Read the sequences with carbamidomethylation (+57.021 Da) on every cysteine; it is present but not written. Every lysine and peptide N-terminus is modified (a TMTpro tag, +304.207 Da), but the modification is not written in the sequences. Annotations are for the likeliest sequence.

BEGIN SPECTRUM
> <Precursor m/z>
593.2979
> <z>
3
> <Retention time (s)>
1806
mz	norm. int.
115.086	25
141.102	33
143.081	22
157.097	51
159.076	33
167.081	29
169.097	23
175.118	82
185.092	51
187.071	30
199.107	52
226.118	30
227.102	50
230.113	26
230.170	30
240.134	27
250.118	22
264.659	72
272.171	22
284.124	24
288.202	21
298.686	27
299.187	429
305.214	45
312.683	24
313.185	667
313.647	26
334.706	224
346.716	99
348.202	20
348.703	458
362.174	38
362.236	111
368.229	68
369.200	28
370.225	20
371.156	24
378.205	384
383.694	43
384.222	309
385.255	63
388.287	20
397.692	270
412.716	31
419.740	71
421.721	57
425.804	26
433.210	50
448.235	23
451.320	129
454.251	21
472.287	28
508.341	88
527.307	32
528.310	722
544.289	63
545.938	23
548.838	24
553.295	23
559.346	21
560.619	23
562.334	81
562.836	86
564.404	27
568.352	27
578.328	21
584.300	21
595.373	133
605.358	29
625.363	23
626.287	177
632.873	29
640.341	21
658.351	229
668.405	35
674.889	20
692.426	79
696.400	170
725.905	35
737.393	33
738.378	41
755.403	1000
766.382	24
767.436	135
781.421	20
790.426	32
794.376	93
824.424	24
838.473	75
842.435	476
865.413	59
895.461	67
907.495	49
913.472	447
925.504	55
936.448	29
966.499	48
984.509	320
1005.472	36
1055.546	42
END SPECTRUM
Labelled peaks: 115.086: internal AA-CO; 141.102: internal PA-CO; 143.081: internal AA; 157.097: internal SP-CO; 159.076: internal AS; 167.081: internal SP-H2O; 169.097: internal PA; 175.118: y1; 185.092: internal SP; 187.071: internal EG; 199.107: internal PE-CO; 227.102: internal PE; 230.113: internal AAS; 240.134: internal PAA; 284.124: internal PEG; 288.202: y2; 305.214: whole tag; 362.236: b1; 368.229: y3-NH3; 369.200: y7-H2O++; 371.156: internal SPEG; 378.205: y7++; 385.255: y3; 412.716: y8-H2O++; 421.721: y8++; 448.235: y9-H2O++; 472.287: y4; 528.310: b3-H3PO4; 625.363: b4-H3PO4; 626.287: b3; 640.341: y6-H2O; 658.351: y6; 696.400: b5-H3PO4; 737.393: y7-H2O; 738.378: y7-NH3; 755.403: y7; 766.382: a5; 767.436: b6-H3PO4; 794.376: b5; 824.424: y8-H2O; 838.473: b7-H3PO4; 842.435: y8; 865.413: b6; 895.461: y9-H2O; 913.472: y9; 925.504: b8-H3PO4; 936.448: b7; 966.499: y10-H2O; 984.509: y10; 1005.472: b8-H2O; 1055.546: y11
Candidate sequences: {"GPS[Phospho]PAAASPEGSPLR": "very strong"}
Elemental formula: C67[13C]7H122N19[15N]2O27P | Theoretical neutral mass: 1776.8732 Da | Error: -0.8 ppm | Bonds covered: 12 of 14 | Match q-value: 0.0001

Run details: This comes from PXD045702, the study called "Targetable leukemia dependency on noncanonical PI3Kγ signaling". The sample analysed here came from Homo sapiens. Recorded for this sample: extract: phosphopeptide enrichment (Fe-NTA). Proteolysis: trypsin. Instrument: Orbitrap Fusion Lumos, HCD.